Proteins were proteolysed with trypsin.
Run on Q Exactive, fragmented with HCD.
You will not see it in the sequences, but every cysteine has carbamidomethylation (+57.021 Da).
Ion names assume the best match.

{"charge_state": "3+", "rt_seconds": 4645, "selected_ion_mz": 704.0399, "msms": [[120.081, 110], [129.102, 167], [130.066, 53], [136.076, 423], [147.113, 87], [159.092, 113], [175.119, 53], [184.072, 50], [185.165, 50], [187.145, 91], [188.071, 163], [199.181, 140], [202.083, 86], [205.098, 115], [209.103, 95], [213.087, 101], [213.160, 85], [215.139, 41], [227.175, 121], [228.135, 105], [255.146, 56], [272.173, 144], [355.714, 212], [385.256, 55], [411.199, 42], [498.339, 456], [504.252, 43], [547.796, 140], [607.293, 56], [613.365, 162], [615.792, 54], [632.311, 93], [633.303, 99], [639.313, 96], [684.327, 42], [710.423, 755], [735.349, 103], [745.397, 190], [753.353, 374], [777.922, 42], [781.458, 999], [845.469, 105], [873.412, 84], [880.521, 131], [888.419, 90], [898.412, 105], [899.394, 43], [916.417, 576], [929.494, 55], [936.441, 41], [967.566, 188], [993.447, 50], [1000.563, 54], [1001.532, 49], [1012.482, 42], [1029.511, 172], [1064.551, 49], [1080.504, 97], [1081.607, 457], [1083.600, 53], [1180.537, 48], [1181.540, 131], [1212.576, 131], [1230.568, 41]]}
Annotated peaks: 175.12 is y1 +R; 272.17 is y2 +P; 385.26 is y3 +L; 498.34 is y4 +L; 613.37 is y5 +D; 710.42 is y6 +P; 355.71 is y6++; 781.46 is y7 +A; 880.52 is y8 +V; 967.57 is y9 +S; 1081.61 is y10 +N; 209.10 is b2 +AH; 411.20 is b4 +TT; 639.31 is b6 +VE; 753.35 is b7 +N; 916.42 is b8 +Y; 1029.51 is b9 +I; 1230.57 is b11 +NS; 615.79 is b11++; 255.15 is y2-NH3; 735.35 is b7-H2O; 898.41 is b8-H2O; 899.39 is b8-NH3; 1012.48 is b9-NH3; 1212.58 is b11-H2O; 888.42 is a8; 184.07 is internal NS-H2O; 199.18 is internal LL-CO; 202.08 is internal NS; 213.09 is internal PD; 227.18 is internal LL; 228.14 is internal IN; 136.08 is imm Y
Call: AHTTVENYINSVAPDLLPR
Certainty: probable, 90%
Lower-ranked matches: none close
Formula: C93H148N26O30
Explained intensity: 72%
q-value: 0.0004
Precursor neutral mass: 2109.098 Da
Order taken from the database: A1-H2, V5-E6